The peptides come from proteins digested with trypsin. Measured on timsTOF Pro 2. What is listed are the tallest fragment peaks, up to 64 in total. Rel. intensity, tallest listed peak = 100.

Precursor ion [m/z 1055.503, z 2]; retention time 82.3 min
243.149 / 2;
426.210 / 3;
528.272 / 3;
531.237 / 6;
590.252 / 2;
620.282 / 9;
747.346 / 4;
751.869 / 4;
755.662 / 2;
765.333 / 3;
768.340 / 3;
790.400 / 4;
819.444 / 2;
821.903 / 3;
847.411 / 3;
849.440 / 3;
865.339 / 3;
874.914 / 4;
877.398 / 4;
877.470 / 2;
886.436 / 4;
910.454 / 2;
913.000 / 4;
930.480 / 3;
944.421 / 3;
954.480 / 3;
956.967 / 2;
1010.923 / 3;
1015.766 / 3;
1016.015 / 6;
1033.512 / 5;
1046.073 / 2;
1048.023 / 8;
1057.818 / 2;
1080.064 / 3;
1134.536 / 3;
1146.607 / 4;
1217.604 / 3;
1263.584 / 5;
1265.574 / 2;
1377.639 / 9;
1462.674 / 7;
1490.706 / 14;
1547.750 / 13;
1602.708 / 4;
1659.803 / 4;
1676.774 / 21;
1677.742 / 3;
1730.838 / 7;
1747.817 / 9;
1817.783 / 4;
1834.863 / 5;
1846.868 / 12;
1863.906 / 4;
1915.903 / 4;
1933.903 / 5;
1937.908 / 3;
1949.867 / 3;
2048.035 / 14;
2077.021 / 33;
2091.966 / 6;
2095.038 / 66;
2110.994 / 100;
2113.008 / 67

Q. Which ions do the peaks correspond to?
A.
- 620.282: y7+
- 790.400: y9+ +GI
- 847.411: y10+ +G
- 1134.536: b9+
- 1263.584: b10+ +E
- 1377.639: b12+ +GG
- 1490.706: b13+ +I
- 1547.750: b14+ +G
- 1676.774: b15+ +E
- 1747.817: b16+ +A
- 1846.868: b17+ +V
- 1933.903: b18+ +S
- 1915.903: b18-H2O+

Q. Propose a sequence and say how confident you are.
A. {"ILTVEDHYYEGGIGEAVSSA": 0.99}

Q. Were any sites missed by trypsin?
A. There are none.